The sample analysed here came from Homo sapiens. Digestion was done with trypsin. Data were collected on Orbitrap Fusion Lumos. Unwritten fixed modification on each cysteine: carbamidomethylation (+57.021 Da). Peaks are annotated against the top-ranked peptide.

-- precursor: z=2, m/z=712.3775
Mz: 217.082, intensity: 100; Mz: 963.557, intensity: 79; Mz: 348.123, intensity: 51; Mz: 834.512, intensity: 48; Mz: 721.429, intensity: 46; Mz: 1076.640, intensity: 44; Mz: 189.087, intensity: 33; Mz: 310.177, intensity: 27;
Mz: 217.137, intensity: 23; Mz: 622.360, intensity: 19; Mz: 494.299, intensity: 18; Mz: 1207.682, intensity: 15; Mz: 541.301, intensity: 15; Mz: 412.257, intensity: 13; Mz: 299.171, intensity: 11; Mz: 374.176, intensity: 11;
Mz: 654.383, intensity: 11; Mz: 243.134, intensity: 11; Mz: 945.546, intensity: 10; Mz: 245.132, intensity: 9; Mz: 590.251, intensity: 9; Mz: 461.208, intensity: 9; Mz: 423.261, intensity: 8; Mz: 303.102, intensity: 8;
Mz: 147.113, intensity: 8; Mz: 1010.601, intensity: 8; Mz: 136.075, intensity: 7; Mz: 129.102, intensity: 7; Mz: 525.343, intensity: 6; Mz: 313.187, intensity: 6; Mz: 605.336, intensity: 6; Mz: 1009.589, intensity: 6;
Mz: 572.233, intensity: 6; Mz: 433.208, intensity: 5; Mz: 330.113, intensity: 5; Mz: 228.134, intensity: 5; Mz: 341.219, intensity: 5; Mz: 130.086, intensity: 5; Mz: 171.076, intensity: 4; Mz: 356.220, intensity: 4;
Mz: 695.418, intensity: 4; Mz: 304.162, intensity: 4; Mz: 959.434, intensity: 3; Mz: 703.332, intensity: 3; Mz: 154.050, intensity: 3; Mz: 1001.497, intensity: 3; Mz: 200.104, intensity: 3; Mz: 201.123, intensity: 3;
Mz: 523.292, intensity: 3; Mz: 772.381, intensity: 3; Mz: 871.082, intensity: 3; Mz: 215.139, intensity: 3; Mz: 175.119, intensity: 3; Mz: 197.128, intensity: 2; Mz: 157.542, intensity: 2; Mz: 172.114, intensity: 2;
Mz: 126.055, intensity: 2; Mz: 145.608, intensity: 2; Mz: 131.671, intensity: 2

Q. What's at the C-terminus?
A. Lysine, K.

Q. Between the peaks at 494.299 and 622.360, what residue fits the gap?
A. The two peaks differ by 128.061; this matches glutamine (Q), residue mass 128.059.

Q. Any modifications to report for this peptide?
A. No.

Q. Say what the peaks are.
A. 129.10 (y1-H2O), 130.09 (y1-NH3), 136.08 (Imm-Y), 147.11 (y1), 189.09 (a2), 200.10 (internal QA), 215.14 (internal LE-CO), 217.08 (b2), 217.14 (internal ML-CO), 228.13 (internal VQ), 243.13 (internal LE), 245.13 (internal ML), 299.17 (internal VQA), 310.18 (y2), 313.19 (internal QAI), 330.11 (b3-H2O), 341.22 (internal IVQ), 348.12 (b3), 356.22 (internal LEI), 374.18 (internal EML), 412.26 (internal IVQA), 423.26 (y3), 461.21 (b4), 494.30 (y4), 572.23 (b5-H2O), 590.25 (b5), 605.34 (y5-NH3), 622.36 (y5), 703.33 (b6), 721.43 (y6), 834.51 (y7), 945.55 (y8-H2O), 963.56 (y8), 1001.50 (b9), 1076.64 (y9), 1207.68 (y10)

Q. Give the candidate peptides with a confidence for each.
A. SEMLEIVQAIYK
Probability: 0.99
Competing matches: n/a

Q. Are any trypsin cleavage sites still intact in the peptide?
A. None.

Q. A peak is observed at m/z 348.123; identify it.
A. The peak at m/z 348.123 comes from b3, that is, the first 3 residues (SEM), charge 1+.

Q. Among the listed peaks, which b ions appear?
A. b2, b3, b4, b5, b6 and b9.